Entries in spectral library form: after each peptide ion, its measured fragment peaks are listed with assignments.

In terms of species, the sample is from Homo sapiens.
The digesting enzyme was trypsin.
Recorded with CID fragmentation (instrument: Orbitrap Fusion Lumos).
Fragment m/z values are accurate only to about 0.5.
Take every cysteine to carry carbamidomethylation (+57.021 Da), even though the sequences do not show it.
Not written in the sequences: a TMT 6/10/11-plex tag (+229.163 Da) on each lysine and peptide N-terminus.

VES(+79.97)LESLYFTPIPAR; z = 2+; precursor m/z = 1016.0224
329.32	130	b1
343.24	109	y3
430.27	77	a2
458.27	253	b2
527.32	310	b3-H3PO4
553.34	272	y5
612.36	112	?
640.31	201	b4-H3PO4
654.32	323	y6
769.42	306	b5-H3PO4
787.05	79	?
801.36	246	y7
838.47	80	?
856.32	194	b6-H3PO4
867.25	172	b5
920.40	119	?
936.09	90	?
941.38	75	?
945.09	624	?
951.72	193	?
957.98	999	?
976.11	821	?
983.19	331	?
989.37	126	?
991.22	284	?
992.52	219	?
993.68	79	?
996.14	108	?
998.03	153	?
1002.14	236	?
1003.66	88	?
1004.51	114	?
1007.01	294	precursor-H2O²⁺
1049.45	157	b7-H2O
1077.44	132	y9
1087.40	128	?
1132.74	240	b8-H3PO4
1136.17	90	?
1145.83	82	?
1164.52	455	y10
1230.61	188	b8
1279.73	222	b9-H3PO4
1293.59	317	y11
1338.72	108	?
1362.60	107	?
1377.64	140	b9
1380.62	186	b10-H3PO4
1406.80	420	y12
1460.60	182	b10-H2O
1475.89	537	y13-H3PO4
1515.04	109	?
1568.90	75	?
1573.78	109	y13
1586.77	83	?
1590.80	217	b12-H3PO4
1604.93	427	y14-H3PO4
1688.66	129	b12
1703.85	104	?
1759.01	75	b14-H3PO4
1774.97	87	?
1775.92	176	?
1776.80	143	?
1777.86	182	?
1778.84	298	?
Chance of being right: 99%

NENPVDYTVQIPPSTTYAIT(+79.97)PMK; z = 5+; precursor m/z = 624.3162
302.90	68	?
342.83	41	?
344.46	43	?
362.20	13	?
376.29	54	y1
378.43	31	?
392.26	55	?
393.28	66	?
449.97	57	?
458.23	25	?
485.51	17	?
496.18	14	?
500.78	15	?
501.75	43	?
502.72	13	?
506.97	175	?
531.44	14	?
533.64	17	?
539.54	62	?
566.90	12	?
573.09	127	?
574.77	11	?
575.42	19	?
576.13	11	?
581.87	69	?
586.32	15	?
587.26	82	b3
588.25	21	b3 M+1
589.26	14	?
591.87	44	?
594.22	30	?
612.90	14	?
613.99	42	?
615.82	20	?
631.68	42	?
685.35	999	?
686.25	32	?
687.12	37	?
695.25	13	?
696.15	21	?
702.15	11	?
720.23	42	?
721.31	17	?
734.70	13	?
740.52	11	?
741.45	17	?
743.32	13	?
746.74	13	?
750.52	17	?
752.14	171	b11²⁺
759.95	96	y11²⁺
773.60	11	?
779.22	30	?
783.26	17	?
785.30	11	?
799.14	11	?
800.15	33	?
808.23	150	y12²⁺
809.07	200	?
831.30	22	?
865.17	15	?
898.31	21	?
914.38	26	?
915.41	11	?
Chance of being right: 95%

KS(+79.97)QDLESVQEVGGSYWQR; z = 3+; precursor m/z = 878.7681
328.84	78	b2-H3PO4²⁺
450.38	458	b4-H3PO4²⁺
459.25	80	?
499.25	322	b4²⁺
506.95	97	b5-H3PO4²⁺
555.96	115	b5²⁺
562.44	69	?
571.45	351	b6-H3PO4²⁺
605.85	214	?
614.74	139	b7-H3PO4²⁺
615.51	71	?
620.47	348	b6²⁺
650.30	88	?
652.49	119	?
655.09	301	y11²⁺
656.17	114	?
664.43	260	b8-H3PO4²⁺
704.37	338	?
705.06	118	?
728.64	472	b9-H3PO4²⁺
739.24	105	y5
777.55	318	b9²⁺
779.43	76	y6-NH3
784.27	76	b3-H3PO4
793.07	999	b10-H3PO4²⁺
796.35	179	y6
797.33	67	y6 M+1
820.93	67	?
824.98	278	?
828.32	147	?
829.91	479	?
833.19	115	?
834.37	376	?
852.18	290	?
853.24	584	y7
854.32	475	?
858.07	82	?
859.36	115	?
861.23	67	?
867.00	160	?
869.86	110	?
871.11	84	b12-H3PO4²⁺
891.50	121	b11²⁺
899.52	132	b4-H3PO4 or b13-H3PO4²⁺
952.29	319	y8
953.41	178	y8 M+1
955.75	293	?
956.75	77	?
1081.47	248	y9
1082.57	133	y9 M+1
1181.86	91	b17-H3PO4²⁺
1189.78	68	?
1190.62	96	?
1191.38	75	?
1209.46	192	y10
1210.42	238	?
1231.21	78	?
1309.66	89	b7-NH3
1327.85	73	b8-H3PO4
1395.66	77	y12
1396.61	85	?
1525.73	72	?
1637.82	105	y14
1638.84	132	y14 M+1
Chance of being right: 99%